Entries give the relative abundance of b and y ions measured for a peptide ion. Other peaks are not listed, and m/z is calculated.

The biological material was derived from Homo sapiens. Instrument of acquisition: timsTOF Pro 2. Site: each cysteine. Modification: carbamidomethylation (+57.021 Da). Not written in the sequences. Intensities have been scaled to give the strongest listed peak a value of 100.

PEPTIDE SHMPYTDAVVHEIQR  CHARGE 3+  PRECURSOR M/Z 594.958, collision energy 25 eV
[356.139,89] = b3
[665.841,84] = y11^2
[682.363,75] = y5
[714.367,79] = y12^2
[779.888,100] = y13^2
[781.432,65] = y6
[1002.435,30] = b9
[1101.503,30] = b10

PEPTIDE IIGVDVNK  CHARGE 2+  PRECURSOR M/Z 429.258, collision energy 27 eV
[227.175,42] = b2
[261.156,38] = y2
[284.197,32] = b3
[360.224,20] = y3
[383.265,19] = b4
[475.251,40] = y4
[574.320,21] = y5
[597.361,18] = b6
[631.341,100] = y6
[744.425,29] = y7

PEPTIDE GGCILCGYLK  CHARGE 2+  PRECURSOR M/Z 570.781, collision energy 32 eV
[260.197,55] = y2
[275.081,100] = b3
[480.282,56] = y4
[640.312,84] = y5
[718.301,39] = b7
[753.396,68] = y6
[866.480,31] = y7
[1026.511,59] = y8

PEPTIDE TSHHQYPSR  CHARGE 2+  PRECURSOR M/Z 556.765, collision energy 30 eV
[326.146,67] = b3
[463.205,72] = b4
[522.267,54] = y4
[591.263,61] = b5
[650.326,56] = y5
[754.327,37] = b6
[787.385,100] = y6
[924.443,75] = y7
[938.411,38] = b8

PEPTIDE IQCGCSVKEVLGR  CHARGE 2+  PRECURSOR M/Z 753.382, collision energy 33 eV
[345.224,81] = y3
[402.181,67] = b3
[444.293,100] = y4
[459.202,50] = b4
[573.336,80] = y5
[619.233,44] = b5
[701.430,37] = y6
[800.499,71] = y7
[1047.562,11] = y9
[1062.471,35] = b9
[1104.583,37] = y10
[1161.539,41] = b10
[1264.614,64] = y11

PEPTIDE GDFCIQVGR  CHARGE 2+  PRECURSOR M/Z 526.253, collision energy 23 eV
[232.140,40] = y2
[320.124,67] = b3
[331.209,45] = y3
[459.267,100] = y4
[480.155,40] = b4
[572.352,87] = y5
[593.239,96] = b5
[721.297,3] = b6
[732.382,75] = y6
[820.366,27] = b7
[879.451,29] = y7

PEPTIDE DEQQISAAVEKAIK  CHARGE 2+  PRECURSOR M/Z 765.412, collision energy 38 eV
[373.135,100] = b3
[459.329,65] = y4
[588.372,64] = y5
[614.278,38] = b5
[701.310,42] = b6
[758.477,17] = y7
[829.514,47] = y8
[916.546,54] = y9
[942.453,60] = b9

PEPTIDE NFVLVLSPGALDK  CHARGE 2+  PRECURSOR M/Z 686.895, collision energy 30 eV
[361.187,49] = b3
[474.271,78] = b4
[573.340,72] = b5
[600.335,75] = y6
[687.367,60] = y7
[800.451,39] = y8
[899.520,100] = y9
[1012.604,28] = y10
[1111.672,41] = y11

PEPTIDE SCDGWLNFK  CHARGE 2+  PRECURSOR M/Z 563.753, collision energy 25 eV
[248.070,65] = b2
[294.181,65] = y2
[363.097,59] = b3
[408.224,50] = y3
[420.118,27] = b4
[521.308,74] = y4
[606.198,32] = b5
[707.388,48] = y5
[719.282,38] = b6
[764.409,55] = y6
[833.325,49] = b7
[879.436,100] = y7
[980.393,24] = b8
[1039.467,27] = y8

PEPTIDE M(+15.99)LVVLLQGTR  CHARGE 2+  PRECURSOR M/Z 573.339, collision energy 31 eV
[261.127,56] = b2
[276.167,53] = y2
[333.188,32] = y3
[360.195,58] = b3
[459.264,42] = b4
[461.247,44] = y4
[572.348,32] = b5
[574.331,58] = y5
[685.432,19] = b6
[687.415,51] = y6
[786.483,100] = y7
[885.552,61] = y8
[998.636,63] = y9

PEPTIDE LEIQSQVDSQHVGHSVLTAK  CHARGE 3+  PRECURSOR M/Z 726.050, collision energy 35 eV
[243.134,51] = b2
[356.218,75] = b3
[406.735,43] = y8^2
[432.282,48] = y4
[484.277,42] = b4
[571.309,30] = b5
[618.382,42] = y6
[633.310,6] = b11^2
[689.857,6] = y13^2
[739.392,100] = y14^2
[755.441,23] = y7
[798.436,43] = b7
[803.421,94] = y15^2
[812.462,57] = y8
[823.400,31] = b15^2
[846.937,71] = y16^2
[910.966,56] = y17^2
[911.531,29] = y9
[967.508,77] = y18^2
[1000.495,34] = b9
[1032.029,45] = y19^2
[1263.680,33] = y12